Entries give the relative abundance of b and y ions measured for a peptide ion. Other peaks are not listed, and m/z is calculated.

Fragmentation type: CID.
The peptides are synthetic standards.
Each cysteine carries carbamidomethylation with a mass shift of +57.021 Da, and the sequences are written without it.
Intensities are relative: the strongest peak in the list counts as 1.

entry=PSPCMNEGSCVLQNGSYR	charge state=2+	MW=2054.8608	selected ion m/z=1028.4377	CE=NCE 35
1. 338.182/0.03 y2
2. 425.214/0.04 y3
3. 442.175/0.02 b4
4. 482.236/0.33 y4
5. 573.216/0.06 b5
6. 592.280/0.01 y10^2
7. 596.279/0.19 y5
8. 685.312/0.01 y12^2
9. 687.259/0.05 b6
10. 724.337/0.22 y6
11. 742.333/0.01 y13^2
12. 807.854/0.01 y14^2
13. 816.302/0.09 b7
14. 837.421/0.26 y7
15. 873.323/0.02 b8
16. 887.869/0.02 y15^2
17. 936.395/1.00 y16^2
18. 936.490/1.00 y8
19. 960.355/0.04 b9
20. 979.911/0.07 y17^2
21. 1096.520/0.14 y9
22. 1120.386/0.02 b10
23. 1183.552/0.08 y10
24. 1219.454/0.08 b11
25. 1240.574/0.30 y11
26. 1332.538/0.11 b12
27. 1369.616/0.12 y12
28. 1460.597/0.14 b13
29. 1483.659/0.13 y13
30. 1574.640/0.03 b14
31. 1614.700/0.08 y14
32. 1631.661/0.01 b15
33. 1718.693/0.01 b16
34. 1774.731/0.01 y15
35. 1871.783/0.01 y16
36. 1881.756/0.01 b17

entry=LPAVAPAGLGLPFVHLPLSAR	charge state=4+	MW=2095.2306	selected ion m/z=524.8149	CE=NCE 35
1. 167.098/0.01 y3^2
2. 175.119/0.01 y1
3. 211.144/0.01 b2
4. 246.156/0.01 y2
5. 265.161/0.01 y7^3
6. 272.166/0.01 y5^2
7. 282.181/0.01 b3
8. 298.184/0.01 y8^3
9. 333.188/0.01 y3
10. 347.206/0.01 y9^3
11. 379.557/0.15 y10^3
12. 397.238/0.01 y7^2
13. 417.252/0.02 y11^3
14. 446.272/0.01 y4
15. 446.772/0.01 y8^2
16. 452.287/0.01 b5
17. 473.954/0.03 y13^3
18. 492.961/0.02 y14^3
19. 516.640/0.03 y15^3
20. 543.325/0.02 y5
21. 548.991/0.01 y16^3
22. 549.340/0.01 b6
23. 568.832/1.00 y10^2
24. 572.670/0.01 y17^3
25. 605.693/0.01 y18^3
26. 620.377/0.01 b7
27. 625.374/0.05 y11^2
28. 629.372/0.01 y19^3
29. 653.885/0.28 y12^2
30. 656.409/0.01 y6
31. 661.723/0.01 y20^3
32. 677.398/0.09 b8
33. 710.427/0.01 y13^2
34. 720.922/0.01 b15^2
35. 738.938/0.01 y14^2
36. 774.456/0.01 y15^2
37. 777.464/0.01 b16^2
38. 790.482/0.02 b9
39. 793.468/0.01 y7
40. 847.504/0.18 b10
41. 858.501/0.01 y17^2
42. 882.532/0.01 b18^2
43. 892.536/0.01 y8
44. 908.036/0.01 y18^2
45. 943.554/0.01 y19^2
46. 960.588/0.02 b11
47. 961.567/0.01 b20^2
48. 1306.763/0.01 y12

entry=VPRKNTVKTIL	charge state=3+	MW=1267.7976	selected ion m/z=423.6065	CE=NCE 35
1. 132.102/0.08 y1
2. 177.118/0.01 b3^2
3. 197.128/0.01 b2
4. 241.166/0.01 b4^2
5. 245.186/0.04 y2
6. 287.202/0.01 y5^2
7. 298.187/0.04 b5^2
8. 337.726/0.02 y6^2
9. 346.234/0.16 y3
10. 348.711/0.06 b6^2
11. 353.230/0.01 b3
12. 394.747/0.01 y7^2
13. 398.245/0.06 b7^2
14. 462.293/0.12 b8^2
15. 474.329/0.07 y4
16. 481.325/0.07 b4
17. 512.817/0.08 b9^2
18. 536.846/0.06 y9^2
19. 569.359/1.00 b10^2
20. 573.397/0.05 y5
21. 585.372/0.49 y10^2
22. 595.367/0.01 b5
23. 674.445/0.03 y6
24. 696.415/0.01 b6
25. 788.488/0.01 y7
26. 795.484/0.01 b7
27. 916.583/0.01 y8
28. 923.578/0.01 b8
29. 1024.626/0.01 b9

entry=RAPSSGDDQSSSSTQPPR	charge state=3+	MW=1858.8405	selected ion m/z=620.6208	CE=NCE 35
1. 175.119/0.01 y1
2. 185.116/0.01 y3^2
3. 228.146/0.01 b2
4. 249.145/0.01 y4^2
5. 250.135/0.01 b5^2
6. 272.172/0.01 y2
7. 278.646/0.01 b6^2
8. 299.669/0.01 y5^2
9. 325.198/0.01 b3
10. 336.159/0.01 b7^2
11. 343.185/0.01 y6^2
12. 369.224/0.53 y3
13. 386.701/0.01 y7^2
14. 393.672/0.01 b8^2
15. 412.230/0.01 b4
16. 430.217/0.01 y8^2
17. 457.702/0.03 b9^2
18. 473.733/0.01 y9^2
19. 497.283/0.05 y4
20. 499.262/0.01 b5
21. 501.218/0.05 b10^2
22. 537.762/0.01 y10^2
23. 544.734/0.04 b11^2
24. 556.284/0.01 b6
25. 588.250/0.05 b12^2
26. 595.276/0.01 y11^2
27. 598.331/0.07 y5
28. 631.766/0.05 b13^2
29. 671.311/0.01 b7
30. 682.290/0.06 b14^2
31. 685.363/0.06 y6
32. 724.816/0.01 y14^2
33. 746.319/1.00 b15^2
34. 768.332/0.01 y15^2
35. 772.395/0.06 y7
36. 786.338/0.02 b8
37. 794.845/0.02 b16^2
38. 816.858/0.01 y16^2
39. 843.372/0.01 b17^2
40. 852.377/0.01 y17^2
41. 859.427/0.03 y8
42. 914.396/0.02 b9
43. 946.459/0.02 y9
44. 1001.428/0.01 b10
45. 1074.517/0.01 y10
46. 1088.460/0.01 b11
47. 1175.492/0.01 b12
48. 1262.524/0.01 b13
49. 1363.572/0.01 b14
50. 1491.631/0.01 b15

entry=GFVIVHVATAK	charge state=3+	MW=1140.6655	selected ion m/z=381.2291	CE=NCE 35
1. 147.113/0.01 y1
2. 160.102/0.01 y3^2
3. 205.097/0.19 b2
4. 218.150/0.01 y2
5. 245.155/0.01 y5^2
6. 304.166/0.08 b3
7. 313.685/0.04 y6^2
8. 319.198/0.01 y3
9. 327.192/0.01 b6^2
10. 363.219/0.12 y7^2
11. 376.726/0.01 b7^2
12. 390.235/0.01 y4
13. 417.250/0.02 b4
14. 419.761/0.29 y8^2
15. 462.769/0.01 b9^2
16. 469.295/1.00 y9^2
17. 489.303/0.01 y5
18. 498.287/0.01 b10^2
19. 516.318/0.01 b5
20. 542.829/0.01 y10^2
21. 626.362/0.01 y6
22. 653.377/0.01 b6
23. 725.430/0.01 y7
24. 752.445/0.01 b7

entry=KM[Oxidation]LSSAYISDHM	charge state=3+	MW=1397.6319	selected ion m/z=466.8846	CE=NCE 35
1. 144.062/0.01 y2^2
2. 150.058/1.00 y1
3. 195.114/0.01 b3^2
4. 245.092/0.02 y4^2
5. 276.138/0.01 b2
6. 282.147/0.03 b5^2
7. 287.117/0.01 y2
8. 301.634/0.16 y5^2
9. 317.665/0.02 b6^2
10. 383.165/0.24 y6^2
11. 389.222/0.05 b3
12. 399.197/0.18 b7^2
13. 402.144/0.35 y3
14. 418.684/0.02 y7^2
15. 455.739/0.29 b8^2
16. 462.200/0.01 y8^2
17. 476.254/0.03 b4
18. 489.176/0.44 y4
19. 499.255/0.11 b9^2
20. 562.258/0.03 y10^2
21. 563.286/0.04 b5
22. 602.260/0.19 y5
23. 625.298/0.30 b11^2
24. 634.323/0.39 b6
25. 765.324/0.10 y6
26. 797.386/0.18 b7
27. 836.361/0.01 y7
28. 910.470/0.01 b8
29. 923.393/0.01 y8

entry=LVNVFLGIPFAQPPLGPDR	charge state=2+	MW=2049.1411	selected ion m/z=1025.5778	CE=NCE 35
1. 327.203/0.01 b3
2. 387.199/0.01 y3
3. 426.271/0.01 b4
4. 444.220/0.02 y4
5. 475.756/0.01 y9^2
6. 549.291/0.01 y10^2
7. 557.304/0.01 y5
8. 573.340/0.01 b5
9. 654.357/0.01 y6
10. 654.359/0.01 y12^2
11. 686.424/0.04 b6
12. 739.412/0.01 y14^2
13. 743.445/0.06 b7
14. 751.410/0.39 y7
15. 856.529/0.39 b8
16. 862.480/0.04 y16^2
17. 879.468/0.05 y8
18. 919.502/0.02 y17^2
19. 950.505/0.03 y9
20. 953.582/0.02 b9
21. 969.036/0.01 y18^2
22. 1097.574/0.02 y10
23. 1100.650/0.01 b10
24. 1171.687/0.04 b11
25. 1194.627/1.00 y11
26. 1299.746/0.22 b12
27. 1307.711/0.04 y12
28. 1364.732/0.15 y13
29. 1396.799/0.01 b13
30. 1477.816/0.04 y14
31. 1606.936/0.02 b15
32. 1624.885/0.02 y15
33. 1663.957/0.01 b16
34. 1723.953/0.01 y16
35. 1876.037/0.01 b18

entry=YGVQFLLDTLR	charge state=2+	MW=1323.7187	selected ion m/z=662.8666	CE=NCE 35
1. 221.092/0.11 b2
2. 288.203/0.05 y2
3. 309.184/0.01 y5^2
4. 320.160/0.15 b3
5. 365.727/0.01 y6^2
6. 389.251/0.23 y3
7. 439.261/0.02 y7^2
8. 448.219/0.21 b4
9. 503.290/0.11 y8^2
10. 504.278/0.68 y4
11. 552.824/0.14 y9^2
12. 581.335/0.02 y10^2
13. 595.287/0.21 b5
14. 617.362/0.76 y5
15. 708.372/0.24 b6
16. 730.446/0.72 y6
17. 821.456/0.28 b7
18. 877.514/1.00 y7
19. 936.483/0.12 b8
20. 1005.573/0.50 y8
21. 1037.530/0.03 b9
22. 1104.641/0.03 y9
23. 1150.614/0.03 b10
24. 1161.663/0.05 y10

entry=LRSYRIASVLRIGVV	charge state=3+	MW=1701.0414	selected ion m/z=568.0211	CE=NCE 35
1. 179.116/0.01 b3^2
2. 217.155/0.02 y2
3. 270.192/0.10 b2
4. 272.184/0.01 y5^2
5. 274.176/0.20 y3
6. 338.698/0.27 b5^2
7. 357.224/0.03 b3
8. 378.261/0.03 y7^2
9. 387.260/0.03 y4
10. 395.240/0.10 b6^2
11. 430.759/0.15 b7^2
12. 457.295/0.06 y9^2
13. 474.275/0.14 b8^2
14. 513.837/0.05 y10^2
15. 520.288/0.34 b4
16. 523.809/0.64 b9^2
17. 543.361/0.13 y5
18. 580.351/0.08 b10^2
19. 656.445/0.27 y6
20. 658.401/0.07 b11^2
21. 673.419/0.12 y12^2
22. 676.389/0.03 b5
23. 714.944/0.26 b12^2
24. 716.935/1.00 y13^2
25. 743.454/0.09 b13^2
26. 755.514/0.15 y7
27. 789.473/0.01 b6
28. 842.546/0.33 y8
29. 860.510/0.02 b7
30. 913.583/0.15 y9
31. 947.542/0.01 b8
32. 1026.667/0.13 y10
33. 1046.611/0.01 b9
34. 1159.695/0.01 b10
35. 1345.831/0.01 y12

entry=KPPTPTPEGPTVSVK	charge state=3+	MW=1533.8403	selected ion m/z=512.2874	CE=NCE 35
1. 147.113/0.01 y1
2. 162.108/0.01 b3^2
3. 167.110/0.01 y3^2
4. 212.631/0.01 b4^2
5. 226.155/0.01 b2
6. 246.181/0.01 y2
7. 261.158/0.01 b5^2
8. 267.168/0.01 y5^2
9. 311.682/0.08 b6^2
10. 315.695/0.09 y6^2
11. 323.208/0.01 b3
12. 333.213/0.02 y3
13. 344.205/0.10 y7^2
14. 360.208/0.02 b7^2
15. 408.727/0.01 y8^2
16. 424.255/0.01 b4
17. 424.729/0.17 b8^2
18. 432.282/0.01 y4
19. 453.240/0.18 b9^2
20. 457.253/1.00 y9^2
21. 501.766/0.01 b10^2
22. 521.308/0.01 b5
23. 533.329/0.01 y5
24. 552.290/0.01 b11^2
25. 556.303/0.03 y11^2
26. 601.824/0.01 b12^2
27. 606.827/0.01 y12^2
28. 622.356/0.43 b6
29. 630.382/0.17 y6
30. 655.354/0.02 y13^2
31. 687.404/0.17 y7
32. 694.875/0.11 b14^2
33. 703.880/0.01 y14^2
34. 719.409/0.01 b7
35. 816.446/0.04 y8
36. 848.451/0.04 b8
37. 905.473/0.03 b9
38. 913.499/0.10 y9
39. 1014.547/0.01 y10
40. 1111.599/0.01 y11